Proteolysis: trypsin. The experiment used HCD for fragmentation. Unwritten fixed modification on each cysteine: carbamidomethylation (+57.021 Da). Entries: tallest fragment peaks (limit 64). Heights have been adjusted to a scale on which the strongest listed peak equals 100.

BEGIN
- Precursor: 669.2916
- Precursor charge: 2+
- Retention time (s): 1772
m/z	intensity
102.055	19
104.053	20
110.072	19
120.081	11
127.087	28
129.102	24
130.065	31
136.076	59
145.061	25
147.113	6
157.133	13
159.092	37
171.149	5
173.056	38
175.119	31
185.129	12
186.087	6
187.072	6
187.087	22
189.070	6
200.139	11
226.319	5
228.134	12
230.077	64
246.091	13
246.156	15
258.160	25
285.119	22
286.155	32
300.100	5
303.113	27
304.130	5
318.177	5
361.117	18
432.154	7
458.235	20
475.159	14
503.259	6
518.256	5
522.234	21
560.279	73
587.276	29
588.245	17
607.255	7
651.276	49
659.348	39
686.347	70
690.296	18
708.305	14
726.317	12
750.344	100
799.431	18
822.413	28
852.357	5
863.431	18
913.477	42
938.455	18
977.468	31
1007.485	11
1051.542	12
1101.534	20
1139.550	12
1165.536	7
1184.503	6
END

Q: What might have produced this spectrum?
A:
* (+43.01)-EGMNIVEAM(+15.99)ER | 90%

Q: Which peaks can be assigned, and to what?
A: 750.344 = y6, 686.347 = y6-64, 230.077 = b2, 651.276 = y5, 913.477 = y8-64, 173.056 = b1, 286.155 = y2-18, 175.119 = y1, 977.468 = y8, 587.276 = y5-64, 303.113 = internal GMN, 145.061 = a1, 522.234 = y4, 104.053 = Imm-M, 458.235 = y4-64, 1101.534 = y10-64, 102.055 = Imm-E, 799.431 = y7-64, 863.431 = y7, 361.117 = b3, 588.245 = b5, 475.159 = b4, 1165.536 = y10

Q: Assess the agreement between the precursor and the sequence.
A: The theoretical m/z is 669.2948, which gives an error of -4.8 ppm.

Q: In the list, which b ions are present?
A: b1, b2, b3, b4 and b5.